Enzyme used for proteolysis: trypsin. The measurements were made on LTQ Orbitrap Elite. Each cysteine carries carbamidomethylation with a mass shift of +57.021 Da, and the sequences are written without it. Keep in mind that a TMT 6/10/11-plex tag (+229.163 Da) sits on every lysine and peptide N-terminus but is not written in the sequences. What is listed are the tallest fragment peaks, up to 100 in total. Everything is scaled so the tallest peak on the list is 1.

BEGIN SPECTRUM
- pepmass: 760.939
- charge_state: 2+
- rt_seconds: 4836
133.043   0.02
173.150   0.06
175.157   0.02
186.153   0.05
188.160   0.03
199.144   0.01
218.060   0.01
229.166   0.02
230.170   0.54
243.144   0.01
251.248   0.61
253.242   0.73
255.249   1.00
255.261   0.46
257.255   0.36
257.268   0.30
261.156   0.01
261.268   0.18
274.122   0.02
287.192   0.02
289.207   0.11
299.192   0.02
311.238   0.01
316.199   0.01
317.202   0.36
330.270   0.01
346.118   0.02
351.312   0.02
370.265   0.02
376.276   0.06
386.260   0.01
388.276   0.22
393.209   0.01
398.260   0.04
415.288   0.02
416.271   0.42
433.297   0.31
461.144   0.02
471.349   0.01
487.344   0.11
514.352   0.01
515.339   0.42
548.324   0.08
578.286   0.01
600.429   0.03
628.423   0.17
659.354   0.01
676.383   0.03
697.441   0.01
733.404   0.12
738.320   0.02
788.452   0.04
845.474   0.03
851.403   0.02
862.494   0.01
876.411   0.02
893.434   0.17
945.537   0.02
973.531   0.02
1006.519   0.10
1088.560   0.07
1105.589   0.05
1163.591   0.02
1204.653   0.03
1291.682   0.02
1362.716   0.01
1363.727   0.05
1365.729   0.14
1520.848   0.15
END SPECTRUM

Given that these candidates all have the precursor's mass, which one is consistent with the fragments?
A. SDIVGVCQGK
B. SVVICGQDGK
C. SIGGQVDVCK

The answer is B, SVVICGQDGK. Matched fragment ions of the b and y series: 5 for A, 17 for B and 3 for C.

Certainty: probable, 90%
Assigned peaks: imm(C(cam)) 133.04, cleaved tag 230.17, a1 289.21, b1 317.20, internal CGQ 346.12, y1 376.28, a2 388.28, b2-H2O 398.26, y2-H2O 415.29, b2 416.27, y2 433.30, internal CGQD 461.14, a3 487.34, b3 515.34, y3 548.32, a4 600.43, b4 628.42, y4-NH3 659.35, y4 676.38, y5 733.40, b5 788.45, b6 845.47, y6-NH3 876.41, y6 893.43, a7 945.54, b7 973.53, y7 1006.52, b8 1088.56, y8 1105.59, y9 1204.65, precursor 1520.85